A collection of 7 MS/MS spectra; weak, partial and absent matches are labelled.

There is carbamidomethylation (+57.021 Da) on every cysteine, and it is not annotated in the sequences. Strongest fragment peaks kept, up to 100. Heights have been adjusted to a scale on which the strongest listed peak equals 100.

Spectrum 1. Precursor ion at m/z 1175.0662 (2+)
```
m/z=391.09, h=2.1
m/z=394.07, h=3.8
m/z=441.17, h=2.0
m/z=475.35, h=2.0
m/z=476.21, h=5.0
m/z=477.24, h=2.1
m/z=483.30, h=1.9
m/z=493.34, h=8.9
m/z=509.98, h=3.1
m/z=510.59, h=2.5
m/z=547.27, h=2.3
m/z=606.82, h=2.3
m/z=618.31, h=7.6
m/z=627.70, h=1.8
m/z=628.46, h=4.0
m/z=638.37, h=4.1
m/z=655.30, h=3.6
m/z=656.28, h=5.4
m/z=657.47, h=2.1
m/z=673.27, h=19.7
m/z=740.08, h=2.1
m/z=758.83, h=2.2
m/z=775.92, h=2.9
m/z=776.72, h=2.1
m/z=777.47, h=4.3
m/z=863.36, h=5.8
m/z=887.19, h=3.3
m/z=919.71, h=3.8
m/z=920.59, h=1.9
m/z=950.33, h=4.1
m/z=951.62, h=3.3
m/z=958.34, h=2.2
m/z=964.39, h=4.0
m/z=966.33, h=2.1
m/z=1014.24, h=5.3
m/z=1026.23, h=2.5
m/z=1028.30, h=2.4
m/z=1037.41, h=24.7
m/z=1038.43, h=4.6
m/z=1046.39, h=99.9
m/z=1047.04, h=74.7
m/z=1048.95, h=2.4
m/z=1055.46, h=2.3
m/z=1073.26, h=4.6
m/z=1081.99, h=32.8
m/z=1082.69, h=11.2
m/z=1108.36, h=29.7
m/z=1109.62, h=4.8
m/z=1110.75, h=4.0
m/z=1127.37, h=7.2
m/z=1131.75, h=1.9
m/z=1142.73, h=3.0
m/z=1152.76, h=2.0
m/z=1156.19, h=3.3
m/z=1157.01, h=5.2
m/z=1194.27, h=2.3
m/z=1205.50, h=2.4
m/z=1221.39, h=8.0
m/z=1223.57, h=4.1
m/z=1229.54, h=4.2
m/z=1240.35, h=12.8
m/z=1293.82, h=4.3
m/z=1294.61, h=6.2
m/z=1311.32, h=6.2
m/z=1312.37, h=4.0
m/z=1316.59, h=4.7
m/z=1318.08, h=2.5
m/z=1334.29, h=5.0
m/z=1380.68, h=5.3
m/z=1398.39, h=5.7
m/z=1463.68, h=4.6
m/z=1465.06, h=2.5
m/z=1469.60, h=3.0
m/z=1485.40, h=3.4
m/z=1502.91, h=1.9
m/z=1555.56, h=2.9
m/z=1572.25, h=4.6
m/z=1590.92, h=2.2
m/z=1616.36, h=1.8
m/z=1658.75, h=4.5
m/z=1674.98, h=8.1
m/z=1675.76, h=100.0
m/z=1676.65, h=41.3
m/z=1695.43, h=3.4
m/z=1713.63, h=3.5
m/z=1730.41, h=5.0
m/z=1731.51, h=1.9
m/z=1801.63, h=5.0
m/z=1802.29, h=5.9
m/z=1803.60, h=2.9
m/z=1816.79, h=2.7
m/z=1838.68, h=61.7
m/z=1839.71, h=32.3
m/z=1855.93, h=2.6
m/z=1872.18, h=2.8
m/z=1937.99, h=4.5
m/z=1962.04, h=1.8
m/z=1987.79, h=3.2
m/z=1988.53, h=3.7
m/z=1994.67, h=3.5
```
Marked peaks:
y17: 1675.76
y21(2+): 1046.39
y18: 1838.68
y17 13C: 1676.65
y22(2+): 1081.99
y18 13C: 1839.71
y12: 1108.36
y11: 1037.41
b7: 673.27
b12: 1240.35
b6-NH3: 493.34
y13: 1221.39
y6: 618.31
b11: 1127.37
b13-NH3: 1294.61
y9: 863.36
b14: 1398.39
b7-NH3: 656.28
b14-H2O: 1380.68
b10: 1014.24
y4: 476.21
b19: 1801.63
y14-H2O: 1316.59
y15: 1463.68
y11 13C: 1038.43
y10: 950.33
b12-NH3: 1223.57
b5-NH3: 394.07
b7-H2O: 655.30
b18-NH3: 1713.63
y20: 1994.67
b21: 1987.79
b6: 509.98
b16-NH3: 1555.56
y5: 547.27
b7-NH3 13C: 657.47
y4 13C: 477.24
Best match: ANAPGVYPDELLASSSSAAADVDK at M+1, 99%
Calculated mass: 2347.1179 Da

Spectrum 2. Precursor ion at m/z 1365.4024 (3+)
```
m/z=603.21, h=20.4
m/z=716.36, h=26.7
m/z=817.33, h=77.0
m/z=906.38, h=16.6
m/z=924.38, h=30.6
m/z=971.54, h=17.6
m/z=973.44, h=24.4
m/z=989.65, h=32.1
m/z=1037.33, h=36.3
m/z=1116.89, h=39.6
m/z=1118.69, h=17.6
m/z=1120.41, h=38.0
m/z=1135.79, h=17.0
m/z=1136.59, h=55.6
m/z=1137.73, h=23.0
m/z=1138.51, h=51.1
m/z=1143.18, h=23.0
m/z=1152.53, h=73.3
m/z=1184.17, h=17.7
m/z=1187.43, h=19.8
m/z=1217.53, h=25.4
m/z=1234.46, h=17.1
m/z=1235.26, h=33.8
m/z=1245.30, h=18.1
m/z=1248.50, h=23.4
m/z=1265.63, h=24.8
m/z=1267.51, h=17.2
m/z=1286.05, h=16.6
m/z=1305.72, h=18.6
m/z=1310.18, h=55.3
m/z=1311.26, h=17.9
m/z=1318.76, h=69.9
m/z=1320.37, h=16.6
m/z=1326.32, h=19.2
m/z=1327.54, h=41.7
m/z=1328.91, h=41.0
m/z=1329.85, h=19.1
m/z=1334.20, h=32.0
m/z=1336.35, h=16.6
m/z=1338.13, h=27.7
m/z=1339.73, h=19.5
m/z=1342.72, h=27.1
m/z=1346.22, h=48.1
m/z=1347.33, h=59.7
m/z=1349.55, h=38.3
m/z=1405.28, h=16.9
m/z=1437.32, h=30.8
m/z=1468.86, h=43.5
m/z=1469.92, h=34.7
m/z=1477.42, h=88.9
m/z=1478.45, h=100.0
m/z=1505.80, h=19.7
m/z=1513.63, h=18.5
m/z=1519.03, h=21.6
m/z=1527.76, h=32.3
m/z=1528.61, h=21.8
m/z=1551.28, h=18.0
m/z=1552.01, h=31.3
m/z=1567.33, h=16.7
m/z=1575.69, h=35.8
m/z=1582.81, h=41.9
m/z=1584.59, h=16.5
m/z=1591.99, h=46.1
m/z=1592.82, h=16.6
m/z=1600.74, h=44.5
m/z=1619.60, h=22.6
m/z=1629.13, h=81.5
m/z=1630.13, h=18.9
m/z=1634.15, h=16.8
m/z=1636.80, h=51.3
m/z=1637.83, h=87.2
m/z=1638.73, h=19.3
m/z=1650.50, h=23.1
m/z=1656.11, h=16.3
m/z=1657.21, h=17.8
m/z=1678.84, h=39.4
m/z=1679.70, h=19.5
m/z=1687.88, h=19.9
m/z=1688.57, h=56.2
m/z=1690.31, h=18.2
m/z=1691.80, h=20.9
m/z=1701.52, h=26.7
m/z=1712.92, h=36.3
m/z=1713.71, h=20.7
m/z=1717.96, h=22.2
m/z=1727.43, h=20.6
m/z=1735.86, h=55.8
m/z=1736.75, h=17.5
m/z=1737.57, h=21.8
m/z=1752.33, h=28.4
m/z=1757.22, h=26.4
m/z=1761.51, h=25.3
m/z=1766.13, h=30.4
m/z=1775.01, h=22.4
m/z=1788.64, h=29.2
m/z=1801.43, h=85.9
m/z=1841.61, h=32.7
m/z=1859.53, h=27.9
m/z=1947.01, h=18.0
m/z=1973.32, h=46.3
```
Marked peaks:
y7: 817.33
b23(2+): 1152.53
y10: 1136.59
b11: 1138.51
b38(2+): 1973.32
y14: 1600.74
b22(2+): 1116.89
y9: 989.65
b9: 924.38
b36(2+): 1859.53
y6: 716.36
b12-H2O or y11-H2O: 1217.53
y10 13C: 1137.73
y33-H2O(2+): 1717.96
y32(2+): 1691.80
y5: 603.21
y31(2+): 1634.15
b9-H2O: 906.38
Best match: ELVNSPANVLTPAVLAEEASNIASTYSDVFTATILDVEK at M+2, 99%
Calculated mass: 4091.0838 Da
Species: Oryza sativa

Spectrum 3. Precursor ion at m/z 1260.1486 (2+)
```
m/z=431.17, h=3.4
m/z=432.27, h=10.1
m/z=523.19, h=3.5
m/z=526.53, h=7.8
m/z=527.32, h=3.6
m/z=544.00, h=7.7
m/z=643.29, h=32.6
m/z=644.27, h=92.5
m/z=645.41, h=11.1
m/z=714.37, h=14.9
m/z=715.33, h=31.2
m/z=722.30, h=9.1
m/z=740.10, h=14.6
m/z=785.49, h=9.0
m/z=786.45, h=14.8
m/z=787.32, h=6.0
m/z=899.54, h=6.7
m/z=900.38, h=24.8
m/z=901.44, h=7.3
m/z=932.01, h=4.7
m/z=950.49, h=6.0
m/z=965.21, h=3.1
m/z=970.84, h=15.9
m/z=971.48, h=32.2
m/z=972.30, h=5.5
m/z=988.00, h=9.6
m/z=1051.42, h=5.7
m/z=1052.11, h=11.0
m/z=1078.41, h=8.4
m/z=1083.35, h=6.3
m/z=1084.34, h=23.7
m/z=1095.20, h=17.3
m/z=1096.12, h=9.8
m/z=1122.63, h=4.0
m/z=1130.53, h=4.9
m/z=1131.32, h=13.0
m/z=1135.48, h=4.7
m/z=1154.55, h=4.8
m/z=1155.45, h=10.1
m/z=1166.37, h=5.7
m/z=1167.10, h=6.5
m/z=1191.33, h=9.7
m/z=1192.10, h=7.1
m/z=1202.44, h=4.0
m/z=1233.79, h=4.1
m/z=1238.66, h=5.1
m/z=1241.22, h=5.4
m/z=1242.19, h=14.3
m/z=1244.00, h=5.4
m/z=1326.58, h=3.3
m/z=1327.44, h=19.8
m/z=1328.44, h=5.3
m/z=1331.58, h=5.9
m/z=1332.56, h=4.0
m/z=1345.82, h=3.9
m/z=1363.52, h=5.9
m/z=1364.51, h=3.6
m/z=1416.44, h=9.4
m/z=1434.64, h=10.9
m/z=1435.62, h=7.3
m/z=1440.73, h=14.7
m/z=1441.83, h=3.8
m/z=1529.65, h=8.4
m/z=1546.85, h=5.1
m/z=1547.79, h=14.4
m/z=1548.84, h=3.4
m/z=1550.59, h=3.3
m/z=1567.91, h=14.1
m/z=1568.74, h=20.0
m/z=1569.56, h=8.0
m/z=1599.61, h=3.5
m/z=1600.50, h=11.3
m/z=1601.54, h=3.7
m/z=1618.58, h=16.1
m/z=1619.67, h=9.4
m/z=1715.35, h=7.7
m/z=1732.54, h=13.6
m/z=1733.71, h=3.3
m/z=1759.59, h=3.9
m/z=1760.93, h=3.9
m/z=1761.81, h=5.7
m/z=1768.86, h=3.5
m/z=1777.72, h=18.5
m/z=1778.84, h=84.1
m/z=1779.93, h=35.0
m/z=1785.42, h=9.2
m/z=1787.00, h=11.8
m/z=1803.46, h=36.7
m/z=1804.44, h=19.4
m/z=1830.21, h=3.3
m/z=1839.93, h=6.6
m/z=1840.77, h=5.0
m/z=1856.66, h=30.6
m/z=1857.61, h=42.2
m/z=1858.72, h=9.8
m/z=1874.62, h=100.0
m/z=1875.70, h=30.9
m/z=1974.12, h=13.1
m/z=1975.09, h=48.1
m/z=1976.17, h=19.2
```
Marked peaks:
y5: 644.27
y18: 1778.84
y20: 1975.09
y18 13C: 1779.93
y9: 971.48
y6: 715.33
y8: 900.38
y10: 1084.34
y16: 1568.74
y13: 1327.44
y20 13C: 1976.17
y7: 786.45
y14: 1440.73
b8: 740.10
b17: 1547.79
y23(2+): 1131.32
b20-NH3: 1787.00
y5 13C: 645.41
y21(2+): 1052.11
b16: 1434.64
y11: 1155.45
y3: 432.27
y20(2+): 988.00
b8-H2O: 722.30
b12: 1078.41
y16 13C: 1569.56
b16 13C: 1435.62
y8 13C: 901.44
y7 13C: 787.32
b10: 950.49
b15: 1363.52
y18-NH3: 1761.81
y9 13C: 972.30
y13 13C: 1328.44
y12-H2O: 1238.66
y18-H2O: 1760.93
b15-H2O: 1345.82
y14 13C: 1441.83
b15 13C: 1364.51
b17 13C: 1548.84
Best match: DAAASQPVPIGALATALANAAPDQQ(deam)R at M+1, 40%; else DAAASQPVPIGALATALANAAPDQ(deam)QR at M+1, 40%; else DAAASQPVPIGALATALAN(deam)AAPDQQR at M+1, 10%
Species: Oryza sativa

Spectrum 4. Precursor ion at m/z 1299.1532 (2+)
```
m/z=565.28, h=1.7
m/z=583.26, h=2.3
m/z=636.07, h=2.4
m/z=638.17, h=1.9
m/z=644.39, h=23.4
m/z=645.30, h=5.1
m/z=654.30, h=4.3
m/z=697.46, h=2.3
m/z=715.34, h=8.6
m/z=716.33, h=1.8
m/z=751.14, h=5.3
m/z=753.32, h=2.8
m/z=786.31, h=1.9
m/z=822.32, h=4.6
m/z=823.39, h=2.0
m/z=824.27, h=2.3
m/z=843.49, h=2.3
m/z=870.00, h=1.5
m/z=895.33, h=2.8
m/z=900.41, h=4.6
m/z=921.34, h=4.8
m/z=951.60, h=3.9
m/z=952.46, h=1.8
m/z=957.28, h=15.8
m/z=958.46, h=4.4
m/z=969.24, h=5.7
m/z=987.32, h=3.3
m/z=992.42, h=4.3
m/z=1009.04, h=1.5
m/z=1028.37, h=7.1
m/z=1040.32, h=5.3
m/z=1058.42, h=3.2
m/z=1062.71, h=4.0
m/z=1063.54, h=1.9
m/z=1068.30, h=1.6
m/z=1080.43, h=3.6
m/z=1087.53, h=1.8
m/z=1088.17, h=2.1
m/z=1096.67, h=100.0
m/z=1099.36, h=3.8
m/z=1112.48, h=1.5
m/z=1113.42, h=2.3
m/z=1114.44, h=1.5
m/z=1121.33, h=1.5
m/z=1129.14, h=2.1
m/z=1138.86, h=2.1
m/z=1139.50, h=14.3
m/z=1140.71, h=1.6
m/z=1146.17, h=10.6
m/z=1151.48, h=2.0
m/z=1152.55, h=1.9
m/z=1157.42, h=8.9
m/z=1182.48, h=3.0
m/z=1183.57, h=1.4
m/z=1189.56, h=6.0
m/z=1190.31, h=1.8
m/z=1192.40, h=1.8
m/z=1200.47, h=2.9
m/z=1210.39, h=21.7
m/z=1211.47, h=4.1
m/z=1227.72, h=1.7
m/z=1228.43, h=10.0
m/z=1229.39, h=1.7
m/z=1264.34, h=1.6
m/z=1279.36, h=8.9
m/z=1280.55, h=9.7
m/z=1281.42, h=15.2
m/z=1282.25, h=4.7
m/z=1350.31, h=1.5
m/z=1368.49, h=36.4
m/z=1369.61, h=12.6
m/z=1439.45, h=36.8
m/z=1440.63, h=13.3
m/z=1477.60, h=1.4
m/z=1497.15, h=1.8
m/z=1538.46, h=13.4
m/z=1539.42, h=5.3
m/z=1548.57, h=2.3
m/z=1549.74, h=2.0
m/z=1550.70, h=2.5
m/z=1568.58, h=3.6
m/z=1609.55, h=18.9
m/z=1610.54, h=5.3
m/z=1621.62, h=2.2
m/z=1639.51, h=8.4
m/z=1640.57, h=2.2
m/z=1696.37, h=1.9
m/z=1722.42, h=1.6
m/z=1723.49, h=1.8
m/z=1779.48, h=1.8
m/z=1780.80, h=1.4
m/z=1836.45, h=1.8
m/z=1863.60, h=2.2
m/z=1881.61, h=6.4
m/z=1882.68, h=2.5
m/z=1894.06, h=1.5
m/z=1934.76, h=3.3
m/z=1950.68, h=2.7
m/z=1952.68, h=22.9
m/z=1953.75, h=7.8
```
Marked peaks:
y27(2+): 1096.67
y17: 1439.45
y16: 1368.49
y6: 644.39
b25: 1952.68
b15-H2O: 1210.39
y19: 1609.55
y11: 957.28
b16-H2O: 1281.42
b14-H2O: 1139.50
y18: 1538.46
y17 13C: 1440.63
y16 13C: 1369.61
y28(2+): 1146.17
b15: 1228.43
y15-NH3: 1280.55
b14: 1157.42
y15-H2O: 1279.36
y7: 715.34
b20: 1639.51
b25 13C: 1953.75
y12: 1028.37
b24: 1881.61
y29(2+): 1189.56
b12-H2O: 969.24
y19 13C: 1610.54
b13-H2O: 1040.32
y18 13C: 1539.42
y6 13C: 645.30
b16-H2O 13C: 1282.25
y10: 900.41
y11 13C: 958.46
b15-H2O 13C: 1211.47
y13: 1099.36
b19: 1568.58
b25-H2O: 1934.76
b12: 987.32
b13: 1058.42
y14-H2O: 1182.48
y24: 1950.68
b19-H2O: 1550.70
b24 13C: 1882.68
b20-H2O: 1621.62
b20 13C: 1640.57
b24-H2O: 1863.60
y7 13C: 716.33
b15 13C: 1229.39
y14-H2O 13C: 1183.57
Best match: FASVPSGGGGGIAVAAPTAAGGGAAPAEEAK at M+1, 99%
Calculated mass: 2595.2929 Da

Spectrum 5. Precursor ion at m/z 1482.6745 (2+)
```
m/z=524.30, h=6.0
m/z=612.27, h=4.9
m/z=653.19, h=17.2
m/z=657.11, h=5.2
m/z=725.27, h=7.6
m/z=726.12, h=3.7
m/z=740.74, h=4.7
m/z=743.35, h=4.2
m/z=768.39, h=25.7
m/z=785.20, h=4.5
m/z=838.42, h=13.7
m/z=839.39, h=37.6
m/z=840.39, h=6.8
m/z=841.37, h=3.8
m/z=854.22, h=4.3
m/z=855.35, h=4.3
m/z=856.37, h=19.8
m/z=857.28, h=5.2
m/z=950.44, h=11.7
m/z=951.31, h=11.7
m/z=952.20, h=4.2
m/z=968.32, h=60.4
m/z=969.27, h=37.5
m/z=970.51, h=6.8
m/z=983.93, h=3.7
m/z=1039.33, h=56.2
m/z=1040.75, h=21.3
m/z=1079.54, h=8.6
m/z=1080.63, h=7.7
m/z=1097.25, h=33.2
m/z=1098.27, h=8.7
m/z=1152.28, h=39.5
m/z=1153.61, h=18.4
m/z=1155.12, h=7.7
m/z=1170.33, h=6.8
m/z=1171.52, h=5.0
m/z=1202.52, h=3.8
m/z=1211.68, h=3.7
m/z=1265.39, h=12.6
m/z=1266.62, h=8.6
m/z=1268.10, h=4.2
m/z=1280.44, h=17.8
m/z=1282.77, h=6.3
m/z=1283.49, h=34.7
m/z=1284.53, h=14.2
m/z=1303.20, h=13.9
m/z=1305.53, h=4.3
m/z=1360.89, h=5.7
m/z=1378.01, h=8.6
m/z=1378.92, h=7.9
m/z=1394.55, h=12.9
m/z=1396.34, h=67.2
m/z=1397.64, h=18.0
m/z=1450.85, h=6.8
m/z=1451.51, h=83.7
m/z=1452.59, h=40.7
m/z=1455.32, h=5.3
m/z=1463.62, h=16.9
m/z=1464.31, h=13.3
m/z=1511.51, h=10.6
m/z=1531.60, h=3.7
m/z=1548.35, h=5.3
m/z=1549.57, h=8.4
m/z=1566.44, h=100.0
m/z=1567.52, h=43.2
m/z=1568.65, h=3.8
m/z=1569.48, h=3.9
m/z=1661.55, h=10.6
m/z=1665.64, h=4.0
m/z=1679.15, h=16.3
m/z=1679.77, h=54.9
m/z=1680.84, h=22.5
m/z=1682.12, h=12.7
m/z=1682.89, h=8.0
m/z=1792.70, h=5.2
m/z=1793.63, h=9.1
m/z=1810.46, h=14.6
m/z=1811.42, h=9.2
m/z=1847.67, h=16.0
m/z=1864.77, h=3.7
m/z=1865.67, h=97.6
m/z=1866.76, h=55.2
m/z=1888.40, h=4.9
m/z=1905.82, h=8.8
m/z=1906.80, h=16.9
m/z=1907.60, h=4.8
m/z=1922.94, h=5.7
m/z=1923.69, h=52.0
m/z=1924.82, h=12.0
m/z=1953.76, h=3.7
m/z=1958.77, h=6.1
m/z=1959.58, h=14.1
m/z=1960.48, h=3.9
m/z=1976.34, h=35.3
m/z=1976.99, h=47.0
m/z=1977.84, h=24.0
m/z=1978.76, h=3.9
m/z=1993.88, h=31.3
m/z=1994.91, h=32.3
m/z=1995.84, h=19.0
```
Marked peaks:
y14: 1566.44
y16: 1865.67
y13: 1451.51
b12: 1396.34
y8: 968.32
y9: 1039.33
y16 13C: 1866.76
y15: 1679.77
b17: 1923.69
y14 13C: 1567.52
y13 13C: 1452.59
y10: 1152.28
y7: 839.39
b11: 1283.49
b10: 1097.25
y17: 1993.88
y6 or b7-NH3: 768.39
y15 13C: 1680.84
b8: 856.37
y20(2+): 1153.61
y11: 1280.44
y5: 653.19
b17-NH3: 1906.80
y16-H2O: 1847.67
b11 13C: 1284.53
y23(2+): 1303.20
b8-H2O: 838.42
y12: 1394.55
b11-H2O: 1265.39
b17 13C: 1924.82
b9-H2O or y8-NH3: 951.31
y15-H2O: 1661.55
b13: 1511.51
b16-NH3: 1793.63
b17-H2O: 1905.82
b10 13C: 1098.27
b10-H2O: 1079.54
y14-NH3: 1549.57
b16-H2O: 1792.70
b6: 657.11
b8 13C: 857.28
b7: 785.20
b15-NH3: 1665.64
Best match: IEDAIDQAIQWLDGNQLAEADEFDDK at M+2, 99%
Calculated mass: 2961.3516 Da

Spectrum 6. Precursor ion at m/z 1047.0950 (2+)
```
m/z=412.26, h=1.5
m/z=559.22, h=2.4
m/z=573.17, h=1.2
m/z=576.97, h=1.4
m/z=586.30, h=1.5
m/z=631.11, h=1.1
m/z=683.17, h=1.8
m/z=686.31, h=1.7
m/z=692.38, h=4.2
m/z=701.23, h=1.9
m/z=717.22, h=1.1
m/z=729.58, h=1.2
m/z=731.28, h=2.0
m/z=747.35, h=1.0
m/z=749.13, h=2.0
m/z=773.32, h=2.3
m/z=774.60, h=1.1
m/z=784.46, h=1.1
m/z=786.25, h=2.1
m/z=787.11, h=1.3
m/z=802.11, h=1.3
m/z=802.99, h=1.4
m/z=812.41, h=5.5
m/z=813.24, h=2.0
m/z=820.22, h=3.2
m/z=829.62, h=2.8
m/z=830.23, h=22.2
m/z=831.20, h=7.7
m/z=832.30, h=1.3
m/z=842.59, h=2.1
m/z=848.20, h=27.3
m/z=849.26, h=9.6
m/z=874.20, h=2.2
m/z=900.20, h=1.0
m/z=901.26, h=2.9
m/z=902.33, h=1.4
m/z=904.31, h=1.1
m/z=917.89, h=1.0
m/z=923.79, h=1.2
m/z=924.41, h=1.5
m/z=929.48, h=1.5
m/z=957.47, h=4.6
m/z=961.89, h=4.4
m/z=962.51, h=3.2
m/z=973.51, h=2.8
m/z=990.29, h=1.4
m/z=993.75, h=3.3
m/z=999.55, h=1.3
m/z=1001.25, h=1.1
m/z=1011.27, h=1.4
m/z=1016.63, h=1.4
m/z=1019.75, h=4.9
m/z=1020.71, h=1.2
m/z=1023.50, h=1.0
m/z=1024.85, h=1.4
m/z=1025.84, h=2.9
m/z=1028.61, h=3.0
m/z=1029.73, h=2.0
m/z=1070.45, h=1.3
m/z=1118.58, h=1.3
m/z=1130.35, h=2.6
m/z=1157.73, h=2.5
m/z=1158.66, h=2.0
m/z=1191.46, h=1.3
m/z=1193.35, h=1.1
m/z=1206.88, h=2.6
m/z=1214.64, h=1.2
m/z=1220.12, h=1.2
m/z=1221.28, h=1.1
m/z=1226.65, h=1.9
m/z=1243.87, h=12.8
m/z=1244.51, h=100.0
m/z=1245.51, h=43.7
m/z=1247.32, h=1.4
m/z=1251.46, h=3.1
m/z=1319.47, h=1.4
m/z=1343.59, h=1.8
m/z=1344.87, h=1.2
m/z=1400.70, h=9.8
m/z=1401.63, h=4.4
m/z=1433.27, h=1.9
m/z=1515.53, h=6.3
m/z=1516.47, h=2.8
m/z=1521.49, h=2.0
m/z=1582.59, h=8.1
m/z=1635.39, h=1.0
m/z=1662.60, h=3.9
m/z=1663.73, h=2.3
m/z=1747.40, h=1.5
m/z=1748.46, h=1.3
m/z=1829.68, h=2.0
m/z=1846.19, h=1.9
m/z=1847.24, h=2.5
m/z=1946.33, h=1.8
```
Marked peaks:
y11: 1244.51
y11 13C: 1245.51
b9: 848.20
b9-H2O: 830.23
y13: 1400.70
b9 13C: 849.26
b9-H2O 13C: 831.20
y14: 1515.53
y13 13C: 1401.63
y15: 1662.60
a9: 820.22
y8: 901.26
y14 13C: 1516.47
y10-NH3: 1130.35
b6-H2O: 559.22
y7: 773.32
y15 13C: 1663.73
b8-H2O: 731.28
y8 13C: 902.33
Best match: SGLTAFDGVPVFQSDLLVVK at M+1, 99%
Calculated mass: 2091.1252 Da
Species: Oryza sativa

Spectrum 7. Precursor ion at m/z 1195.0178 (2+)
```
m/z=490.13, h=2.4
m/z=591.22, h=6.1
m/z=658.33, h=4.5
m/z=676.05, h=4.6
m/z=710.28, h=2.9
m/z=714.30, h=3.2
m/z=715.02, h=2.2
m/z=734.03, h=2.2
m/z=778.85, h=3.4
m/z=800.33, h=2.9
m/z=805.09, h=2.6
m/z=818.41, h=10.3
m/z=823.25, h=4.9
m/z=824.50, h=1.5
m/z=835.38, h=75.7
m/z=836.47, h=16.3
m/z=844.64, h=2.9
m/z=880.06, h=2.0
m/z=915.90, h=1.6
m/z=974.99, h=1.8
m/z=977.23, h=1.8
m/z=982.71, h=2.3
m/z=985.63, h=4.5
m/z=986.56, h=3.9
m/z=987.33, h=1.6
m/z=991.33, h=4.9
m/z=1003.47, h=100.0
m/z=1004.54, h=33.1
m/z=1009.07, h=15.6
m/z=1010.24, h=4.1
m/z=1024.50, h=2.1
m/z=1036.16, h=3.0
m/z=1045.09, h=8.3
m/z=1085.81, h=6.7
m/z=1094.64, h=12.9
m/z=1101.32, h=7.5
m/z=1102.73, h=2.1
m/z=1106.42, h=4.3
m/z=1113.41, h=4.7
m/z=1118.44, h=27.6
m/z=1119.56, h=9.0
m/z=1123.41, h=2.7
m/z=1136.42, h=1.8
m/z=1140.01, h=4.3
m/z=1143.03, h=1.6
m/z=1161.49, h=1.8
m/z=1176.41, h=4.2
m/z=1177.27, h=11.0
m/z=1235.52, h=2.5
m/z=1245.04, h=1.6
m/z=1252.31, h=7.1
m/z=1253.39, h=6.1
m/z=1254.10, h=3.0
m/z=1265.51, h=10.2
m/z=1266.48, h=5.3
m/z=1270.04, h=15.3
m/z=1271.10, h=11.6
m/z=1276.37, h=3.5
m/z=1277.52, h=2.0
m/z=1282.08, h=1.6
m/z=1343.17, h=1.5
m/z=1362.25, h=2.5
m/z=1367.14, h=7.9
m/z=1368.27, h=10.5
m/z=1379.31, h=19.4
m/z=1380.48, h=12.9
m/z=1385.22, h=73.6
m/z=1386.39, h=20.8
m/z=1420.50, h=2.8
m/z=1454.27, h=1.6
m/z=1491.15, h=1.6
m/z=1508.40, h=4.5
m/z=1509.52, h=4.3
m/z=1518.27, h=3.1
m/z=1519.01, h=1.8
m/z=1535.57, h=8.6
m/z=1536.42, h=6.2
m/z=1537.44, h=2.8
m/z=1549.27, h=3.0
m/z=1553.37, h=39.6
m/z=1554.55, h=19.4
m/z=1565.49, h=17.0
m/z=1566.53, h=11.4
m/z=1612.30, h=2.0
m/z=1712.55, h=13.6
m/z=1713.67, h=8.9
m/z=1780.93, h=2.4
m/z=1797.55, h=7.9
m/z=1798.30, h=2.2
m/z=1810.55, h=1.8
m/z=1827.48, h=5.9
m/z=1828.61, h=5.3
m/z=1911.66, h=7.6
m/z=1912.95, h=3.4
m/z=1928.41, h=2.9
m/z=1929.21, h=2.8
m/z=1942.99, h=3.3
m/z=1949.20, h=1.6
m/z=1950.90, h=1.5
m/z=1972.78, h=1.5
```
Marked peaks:
y9: 1003.47
y7: 835.38
b12: 1385.22
b14: 1553.37
y9 13C: 1004.54
y10: 1118.44
b12 13C: 1386.39
y12: 1379.31
b14 13C: 1554.55
y14: 1565.49
y7 13C: 836.47
b9: 1009.07
b11: 1270.04
y15: 1712.55
y12 13C: 1380.48
y19(2+): 1094.64
b11 13C: 1271.10
y14 13C: 1566.53
b12-NH3: 1368.27
y11: 1265.51
y10 13C: 1119.56
y15 13C: 1713.67
b14-H2O: 1535.57
y18(2+): 1045.09
b16: 1797.55
y10-NH3: 1101.32
b11-H2O: 1252.31
y5: 591.22
y16: 1827.48
y11 13C: 1266.48
y16 13C: 1828.61
b7: 823.25
b9-H2O: 991.33
b6: 676.05
y13: 1508.40
y13 13C: 1509.52
b9 13C: 1010.24
b10: 1123.41
b7-H2O: 805.09
Best match: AEVCTDFGENFDPAPFNGLCK at M+1, 99%
Calculated mass: 2387.0198 Da
Species: Oryza sativa

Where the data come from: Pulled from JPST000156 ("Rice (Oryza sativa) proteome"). The sample was prepared from Oryza sativa. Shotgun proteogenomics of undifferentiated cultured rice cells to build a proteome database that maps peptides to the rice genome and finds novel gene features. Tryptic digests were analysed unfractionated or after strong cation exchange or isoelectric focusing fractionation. Proteins were cut into peptides with trypsin. Analysis was carried out on LTQ Orbitrap. MS2 resolution: low (0.5 m/z tolerance).